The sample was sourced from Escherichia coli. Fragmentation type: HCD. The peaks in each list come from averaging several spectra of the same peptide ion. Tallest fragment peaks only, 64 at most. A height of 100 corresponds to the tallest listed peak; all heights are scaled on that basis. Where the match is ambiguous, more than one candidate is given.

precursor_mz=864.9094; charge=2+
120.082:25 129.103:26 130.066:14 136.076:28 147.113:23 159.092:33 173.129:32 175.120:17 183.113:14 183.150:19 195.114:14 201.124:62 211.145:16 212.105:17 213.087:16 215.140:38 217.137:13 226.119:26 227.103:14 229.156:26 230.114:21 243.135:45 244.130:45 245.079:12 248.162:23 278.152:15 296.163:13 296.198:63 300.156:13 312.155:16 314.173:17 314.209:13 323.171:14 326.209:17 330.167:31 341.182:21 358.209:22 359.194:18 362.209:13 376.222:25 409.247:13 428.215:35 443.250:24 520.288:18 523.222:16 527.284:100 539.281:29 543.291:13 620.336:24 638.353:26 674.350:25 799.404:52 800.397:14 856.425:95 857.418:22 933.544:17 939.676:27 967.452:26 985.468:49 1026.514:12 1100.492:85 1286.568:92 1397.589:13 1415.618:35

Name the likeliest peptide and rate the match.
LSLEWDEGPYYQTK (prob. 99%)

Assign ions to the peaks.
- 147.113: y(1)
- 248.162: y(2)
- 376.222: y(3)
- 539.281: y(4)
- 799.404: y(6)
- 856.425: y(7)
- 985.468: y(8)
- 1100.492: y(9)
- 1286.568: y(10)
- 1415.618: y(11)
- 201.124: b(2)
- 314.209: b(3)
- 443.250: b(4)
- 129.103: y(1)-H2O
- 358.209: y(3)-H2O
- 359.194: y(3)-NH3
- 967.452: y(8)-H2O
- 183.113: b(2)-H2O
- 296.198: b(3)-H2O
- 173.129: a(2)
- 212.105: int(QT-H2O)
- 215.140: int(LE-CO)
- 230.114: int(QT)
- 243.135: int(LE)
- 245.079: int(DE)
- 312.155: int(SLE-H2O)
- 330.167: int(SLE)
- 136.076: imm(Y)
- 159.092: imm(W)
- 800.397: y(6) 13C
- 857.418: y(7) 13C

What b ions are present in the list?
b2, b3 and b4.